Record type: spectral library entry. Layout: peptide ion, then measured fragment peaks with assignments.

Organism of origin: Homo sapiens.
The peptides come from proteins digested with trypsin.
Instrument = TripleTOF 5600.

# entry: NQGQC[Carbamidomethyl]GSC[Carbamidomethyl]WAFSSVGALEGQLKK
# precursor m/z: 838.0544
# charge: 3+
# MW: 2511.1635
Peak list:
[943.574, 1000] [y9], [120.081, 786] [F immonium]
[1216.682, 742] [y12], [943.527, 670]
[132.075, 649], [1363.761, 623] [y13]
[243.106, 577] [b2], [1042.602, 392]
[234.119, 354], [815.497, 354] [y7]
[1434.816, 352] [y14], [428.194, 350] [b4]
[962.992, 350] [y18(2+)], [1129.674, 350] [y11]
[1363.712, 339], [1135.553, 330] [y21(2+)]
[573.383, 318] [y5], [1130.654, 318]
[1323.767, 318], [300.125, 304] [b3]
[226.086, 290] [b2-17], [892.292, 264] [b8]
[1072.565, 263], [262.126, 258]
[861.400, 256], [84.048, 255]
[159.087, 255], [445.237, 255]
[857.268, 241], [1043.489, 240]
[258.113, 235], [129.103, 231] [y1-18]
[197.130, 231], [444.164, 231]
[645.243, 226] [b6], [1042.968, 224]
[1132.396, 224] [b10-17], [1132.519, 224]
[375.200, 223], [1043.016, 223] [y19(2+)]
Assignment confidence: confident, 99%

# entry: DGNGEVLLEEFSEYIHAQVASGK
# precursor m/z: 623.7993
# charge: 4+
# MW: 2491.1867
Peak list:
[783.384, 1000] [y14(2+)], [645.336, 897] [y12(2+)]
[847.906, 868] [y15(2+)], [685.315, 789] [b7]
[910.524, 650] [y9], [120.074, 568]
[660.369, 568] [y7], [838.914, 535] [y15-18(2+)]
[86.092, 503], [341.112, 452]
[798.430, 449], [797.394, 426]
[645.314, 421], [291.163, 411] [y3]
[456.131, 377] [b5-17], [259.086, 374]
[774.381, 374] [y14-18(2+)], [589.336, 336] [y6]
[718.844, 336], [797.453, 336]
[1073.565, 303] [y10], [847.871, 300]
[380.137, 300], [537.302, 299]
[555.199, 299] [b6-17], [718.876, 299] [y13(2+)]
[797.415, 299] [y8], [660.347, 267]
[527.210, 266], [217.083, 264] [SE internal]
[243.129, 262], [554.221, 262] [b6-18]
[572.239, 262] [b6], [779.405, 262] [y8-18]
[783.427, 262], [829.382, 244]
[362.203, 234] [y4], [613.312, 234]
[668.303, 225], [199.174, 224]
Assignment confidence: confident, 99%

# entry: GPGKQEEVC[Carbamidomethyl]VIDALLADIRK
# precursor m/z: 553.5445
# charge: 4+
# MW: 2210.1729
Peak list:
[602.364, 1000] [y5], [416.302, 750] [y3]
[1014.592, 623] [y9], [715.453, 597] [y6]
[828.526, 447] [y7], [86.094, 391] [L/I immonium]
[232.109, 364], [260.102, 355]
[288.201, 326], [1127.699, 299] [y10]
[531.336, 295], [693.898, 262] [y12(2+)]
[899.561, 259] [y8], [708.327, 235] [b7-18]
[726.327, 230] [b7], [715.424, 226]
[413.221, 220], [564.345, 211] [y10(2+)]
[450.239, 204] [b5-18], [300.150, 203]
[129.105, 203], [825.385, 203]
[678.330, 203], [466.273, 194]
[468.256, 171] [b5], [273.138, 171]
[127.078, 161], [136.073, 161]
[474.271, 161], [229.116, 138]
[288.179, 138], [555.306, 130]
[187.083, 129], [444.300, 129]
[613.877, 129] [y11(2+)], [752.435, 114]
[654.435, 107], [458.226, 106]
[886.511, 106], [825.426, 106] [b8]
Assignment confidence: confident, 99%

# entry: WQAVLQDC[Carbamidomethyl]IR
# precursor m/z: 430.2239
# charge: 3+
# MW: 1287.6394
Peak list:
[563.263, 1000] [y4], [485.263, 576]
[386.184, 549] [b3], [86.099, 521] [L/I immonium]
[539.748, 475], [674.299, 463] [y5-17]
[699.405, 454], [539.766, 380]
[589.294, 371], [691.307, 362] [y5]
[535.270, 337], [448.232, 325] [y3]
[136.078, 322], [489.255, 269]
[476.772, 268], [441.258, 254]
[521.258, 253], [175.120, 251] [y1]
[493.264, 242], [521.280, 225]
[485.242, 213] [b4], [393.704, 212] [y6-18(2+)]
[458.234, 212], [448.252, 211]
[120.081, 209], [288.206, 208] [y2]
[575.322, 207], [915.448, 201]
[275.126, 199], [699.377, 196]
[598.321, 195], [664.314, 193]
[373.211, 187], [315.158, 184]
[615.361, 183], [363.194, 177]
[656.351, 170], [101.074, 168]
[592.322, 167], [563.236, 156]
Assignment confidence: confident, 99%

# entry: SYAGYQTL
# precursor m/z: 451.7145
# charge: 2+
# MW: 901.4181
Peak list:
[223.105, 1000] [a2], [251.102, 269] [b2]
[634.328, 244] [y6-18], [233.147, 220] [y2]
[136.074, 187] [Y immonium], [86.097, 171] [L/I immonium]
[292.130, 167], [514.231, 150]
[326.168, 101], [379.159, 93] [b4]
[617.294, 90], [343.198, 89] [y3-18]
[322.137, 89] [b3], [563.284, 82] [y5-18]
[634.291, 81], [132.106, 74]
[771.344, 74] [b7], [524.200, 70] [b5-18]
[542.218, 68] [b5], [361.150, 65] [b4-18]
[635.314, 64] [y6-17], [193.094, 61]
[420.190, 61], [309.151, 60]
[178.084, 57], [132.096, 54]
[496.210, 53], [325.191, 52]
[440.194, 52], [212.100, 52]
[559.248, 52], [442.710, 49] [parent-18(2+)]
[521.238, 49], [652.291, 49]
[670.275, 49] [b6], [503.231, 48]
[215.138, 47] [y2-18], [341.149, 44]
[736.298, 44], [607.248, 41]
Assignment confidence: confident, 99%